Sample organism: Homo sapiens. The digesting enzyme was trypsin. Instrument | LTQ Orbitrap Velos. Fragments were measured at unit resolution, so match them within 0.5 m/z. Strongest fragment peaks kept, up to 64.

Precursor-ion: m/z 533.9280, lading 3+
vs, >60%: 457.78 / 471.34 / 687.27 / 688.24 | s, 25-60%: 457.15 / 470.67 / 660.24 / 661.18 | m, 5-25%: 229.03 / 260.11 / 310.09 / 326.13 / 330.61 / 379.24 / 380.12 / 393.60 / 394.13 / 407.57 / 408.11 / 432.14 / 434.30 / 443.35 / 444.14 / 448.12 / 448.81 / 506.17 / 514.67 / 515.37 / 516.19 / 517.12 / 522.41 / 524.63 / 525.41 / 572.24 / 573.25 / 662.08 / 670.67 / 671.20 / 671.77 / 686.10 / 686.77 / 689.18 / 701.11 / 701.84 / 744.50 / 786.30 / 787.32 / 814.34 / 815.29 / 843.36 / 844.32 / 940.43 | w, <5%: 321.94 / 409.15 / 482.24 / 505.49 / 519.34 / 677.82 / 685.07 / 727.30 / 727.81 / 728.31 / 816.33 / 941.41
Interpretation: LDKACEPGVDYVYK
Certainty: near certain, 99%
Precursor error: -1.8 ppm; Explained intensity: 39%; Neutral mass: 1598.762 Da
Marked peaks: 229.03 (b2), 310.09 (y2), 330.61 (b6++), 379.24 (b7++), 407.57 (b8++), 457.15 (b9++), 470.67 (y8++), 514.67 (b10++), 572.24 (y4), 660.24 (b6), 661.18 (b6 M+1), 686.77 (y12++), 687.27 (y5), 727.30 (b13++), 786.30 (y6), 814.34 (b8), 815.29 (b8 M+1), 843.36 (y7), 940.43 (y8)